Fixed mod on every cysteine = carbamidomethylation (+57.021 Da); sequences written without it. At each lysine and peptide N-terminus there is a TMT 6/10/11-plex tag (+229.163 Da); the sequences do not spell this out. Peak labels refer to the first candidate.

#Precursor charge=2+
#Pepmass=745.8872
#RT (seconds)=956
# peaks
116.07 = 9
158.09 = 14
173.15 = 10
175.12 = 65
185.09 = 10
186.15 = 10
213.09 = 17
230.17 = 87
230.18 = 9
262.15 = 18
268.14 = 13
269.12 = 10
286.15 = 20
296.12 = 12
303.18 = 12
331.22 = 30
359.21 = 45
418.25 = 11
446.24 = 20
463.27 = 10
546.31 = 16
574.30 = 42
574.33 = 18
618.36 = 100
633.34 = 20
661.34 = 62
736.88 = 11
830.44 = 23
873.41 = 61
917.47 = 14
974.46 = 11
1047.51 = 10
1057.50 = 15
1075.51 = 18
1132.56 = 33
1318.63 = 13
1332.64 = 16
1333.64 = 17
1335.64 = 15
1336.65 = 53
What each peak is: y1 = 175.12; y2 = 303.18; y5 = 618.36; y7 = 830.44; y8 = 917.47; y10 = 1132.56; b1 = 359.21; b2 = 446.24; b3 = 574.30; b4 = 661.34; b6 = 873.41; b7 = 974.46; b8 = 1075.51; y1-NH3 = 158.09; y2-NH3 = 286.15; b8-H2O = 1057.50; a1 = 331.22; a2 = 418.25; a3 = 546.31; a4 = 633.34; a8 = 1047.51; precursor-H2O++ = 736.88; internal SP = 185.09; internal PD = 213.09; intact tag = 230.17
Candidate: ESQSPDTTIQR (secure, 99%)
Modified residues: only the fixed ones
Elemental formula: C58[13C]4H104N17[15N]O24
Precursor error: +1.5 ppm
Bond coverage: 9 of 10
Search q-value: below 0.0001
Taxon: Homo sapiens
Precursor neutral mass: 1489.760 Da
Residues the ladder does not order: P5-D6

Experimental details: The analysed material came from Homo sapiens. Enzymatic digestion was performed using trypsin. Acquisition details: instrument Q Exactive HF, fragmentation HCD.